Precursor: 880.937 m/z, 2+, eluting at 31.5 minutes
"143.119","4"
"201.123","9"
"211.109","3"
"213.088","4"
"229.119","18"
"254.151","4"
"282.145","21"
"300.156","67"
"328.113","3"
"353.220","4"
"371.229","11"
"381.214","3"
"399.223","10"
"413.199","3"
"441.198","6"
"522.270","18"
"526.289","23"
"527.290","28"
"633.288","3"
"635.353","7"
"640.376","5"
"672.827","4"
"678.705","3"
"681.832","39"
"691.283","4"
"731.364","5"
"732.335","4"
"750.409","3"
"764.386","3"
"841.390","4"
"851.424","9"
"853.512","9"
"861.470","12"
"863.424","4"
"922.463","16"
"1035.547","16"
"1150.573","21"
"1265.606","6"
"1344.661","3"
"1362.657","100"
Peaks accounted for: {"y4": 522.270, "y5": 635.353, "y6": 764.386, "y7": 851.424, "y8": 922.463, "y9": 1035.547, "y10": 1150.573, "y11": 1265.606, "y12": 1362.657, "y12 2+": 681.832, "y13 2+": 731.364, "b2": 229.119, "b3": 300.156, "b4": 399.223, "y12-H2O 2+": 672.827, "b2-H2O": 211.109, "b3-H2O": 282.145, "b4-H2O": 381.214, "a2": 201.123, "a4": 371.229, "int PD": 213.088, "int PDN[Deamidated]": 328.113, "int PDN[Deamidated]L": 441.198}
Candidate sequences:
- EVAVPDN[Deamidated]LASEIPSYR - 99%
PTMs: deamidation on N7 | Molecular formula: C77H121N19O28 | Monoisotopic mass: 1759.8628 Da | Residues whose order the peaks leave open: E1-V2, P13-R16

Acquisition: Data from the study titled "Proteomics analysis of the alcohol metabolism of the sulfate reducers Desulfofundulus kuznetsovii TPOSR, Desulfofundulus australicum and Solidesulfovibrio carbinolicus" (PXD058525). Sample details: organism: Desulfofundulus kuznetsovii; strain: TPOSR; material: cells; genotype: wild type; treatment: electron donor: butanol; dose: 5 mM; medium: sulfate basal medium with cobalt and vitamin B12; time: mid-exponential phase; setting: 55 °C. Enzyme used for proteolysis: trypsin. Precursors were fragmented using HCD; instrument: Orbitrap Exploris 480.